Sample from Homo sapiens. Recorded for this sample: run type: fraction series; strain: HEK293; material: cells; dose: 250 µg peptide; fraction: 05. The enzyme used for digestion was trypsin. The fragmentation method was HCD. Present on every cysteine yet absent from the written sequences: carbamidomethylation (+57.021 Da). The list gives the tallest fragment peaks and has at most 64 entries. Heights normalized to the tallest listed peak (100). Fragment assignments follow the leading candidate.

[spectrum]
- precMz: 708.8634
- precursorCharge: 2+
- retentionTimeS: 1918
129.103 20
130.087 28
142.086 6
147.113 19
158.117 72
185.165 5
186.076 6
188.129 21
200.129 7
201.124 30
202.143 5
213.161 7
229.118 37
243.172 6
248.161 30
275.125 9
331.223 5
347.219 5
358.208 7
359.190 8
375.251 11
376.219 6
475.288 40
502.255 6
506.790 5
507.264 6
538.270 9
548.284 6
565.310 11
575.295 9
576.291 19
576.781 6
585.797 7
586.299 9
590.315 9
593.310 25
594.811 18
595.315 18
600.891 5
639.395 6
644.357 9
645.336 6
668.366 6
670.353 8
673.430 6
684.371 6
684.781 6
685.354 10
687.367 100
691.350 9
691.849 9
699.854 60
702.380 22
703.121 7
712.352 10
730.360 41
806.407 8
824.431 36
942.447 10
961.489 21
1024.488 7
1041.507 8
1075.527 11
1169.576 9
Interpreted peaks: 687.367 y_6, 699.854 p-H2O++, 730.360 b_6, 475.288 y_4, 229.118 b_2, 824.431 y_7, 248.161 y_2, 201.124 a_2, 130.087 y_1-NH3, 593.310 b_5, 961.489 y_8, 129.103 y_1-H2O, 147.113 y_1, 576.291 b_10-H2O++, 595.315 y_10++ isotope, 594.811 y_10++, 1075.527 y_9, 565.310 a_5, 712.352 b_6-H2O, 942.447 b_8, 538.270 y_9++, 1169.576 b_10, 575.295 b_5-H2O, 275.125 int(HH), 590.315 y_5, 586.299 y_10-NH3++, 359.190 y_3-NH3, 1041.507 b_9, 806.407 y_7-H2O, 358.208 y_3-H2O, 585.797 y_10-H2O++, 1024.488 b_9-NH3, 213.161 int(VI), 576.781 b_10-NH3++, 376.219 y_3, 502.255 int(INHH), 185.165 int(VI-CO)
Candidate sequences: {"EVINHHPDVQTK": "confident"}
Modified residues: none
Calculated monoisotopic mass: 1415.7157 Da
Precursor mass error: -2.5 ppm
Organism: Homo sapiens
Stretches of unproven order: E1-V2